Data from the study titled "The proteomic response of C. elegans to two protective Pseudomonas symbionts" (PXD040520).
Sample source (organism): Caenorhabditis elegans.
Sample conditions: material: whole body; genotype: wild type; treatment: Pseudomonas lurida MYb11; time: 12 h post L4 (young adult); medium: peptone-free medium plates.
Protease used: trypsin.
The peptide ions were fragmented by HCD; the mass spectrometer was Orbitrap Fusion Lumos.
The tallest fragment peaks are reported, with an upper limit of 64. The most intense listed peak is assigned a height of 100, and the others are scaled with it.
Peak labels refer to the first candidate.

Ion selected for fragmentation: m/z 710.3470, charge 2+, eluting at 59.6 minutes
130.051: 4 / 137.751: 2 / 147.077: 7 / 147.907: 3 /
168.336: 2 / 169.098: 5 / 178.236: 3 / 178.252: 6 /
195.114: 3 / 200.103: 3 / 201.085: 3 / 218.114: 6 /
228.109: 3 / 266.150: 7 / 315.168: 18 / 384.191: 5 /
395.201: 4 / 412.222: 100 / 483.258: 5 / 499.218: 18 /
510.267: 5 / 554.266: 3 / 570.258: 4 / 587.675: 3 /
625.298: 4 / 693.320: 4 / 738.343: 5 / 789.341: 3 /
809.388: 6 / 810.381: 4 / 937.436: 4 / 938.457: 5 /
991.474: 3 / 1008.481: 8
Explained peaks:
- 130.05: y1-NH3
- 147.08: y1
- 169.10: int. AP
- 195.11: int. PP
- 200.10: b3
- 201.09: y2-NH3
- 218.11: y2
- 266.15: int. APP
- 315.17: y3
- 384.19: b5
- 412.22: y4
- 483.26: y5
- 499.22: int. PSAQD
- 937.44: b11
- 1008.48: b12
Possible identities:
1. GAAPSAQDPAAAPPAQ (0.90)
Modifications: none; Calculated monoisotopic mass: 1418.6790 Da; Matched intensity: 73%; Bond coverage: 7 of 15; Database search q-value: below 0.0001; Protein: DUF7087 domain-containing protein (CELE_Y38C1AA.7, Q9N431)